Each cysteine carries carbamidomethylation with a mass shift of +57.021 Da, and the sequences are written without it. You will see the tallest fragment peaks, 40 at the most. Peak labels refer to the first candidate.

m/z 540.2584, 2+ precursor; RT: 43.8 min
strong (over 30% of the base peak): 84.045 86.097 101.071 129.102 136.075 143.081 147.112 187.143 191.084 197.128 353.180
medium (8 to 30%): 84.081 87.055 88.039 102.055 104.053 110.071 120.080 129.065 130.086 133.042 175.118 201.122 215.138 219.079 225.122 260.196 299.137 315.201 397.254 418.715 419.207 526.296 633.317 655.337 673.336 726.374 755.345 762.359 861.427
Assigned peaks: {"175.118": "y1", "633.317": "y5", "762.359": "y6", "861.427": "y7", "219.079": "b2", "191.084": "a2", "84.045": "imm. E-H2O", "86.097": "imm. L/I", "88.039": "imm. D", "102.055": "imm. E", "104.053": "imm. M"}
Peptide call: SMVEDEITR
Assignment confidence: 0.90
Close rivals: nothing close
Modified residues: none
Chemical formula: C43H74N12O18S
Mass error: +5.3 ppm
Explained intensity: 32%
Backbone bonds with an ion: 4 of 8
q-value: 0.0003
Source protein: Cyclin-G-associated kinase (GAK, A0A671WF67)
Residues: 211-219
Species: Sparus aurata
Measured neutral mass: 1078.502 Da
Order taken from the database: S1-M2, D5-T8

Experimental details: Sample origin: Sparus aurata. Recorded for this sample: material: skin mucus; treatment: hypoxia. The digestion used trypsin. The instrument in this experiment was Q Exactive.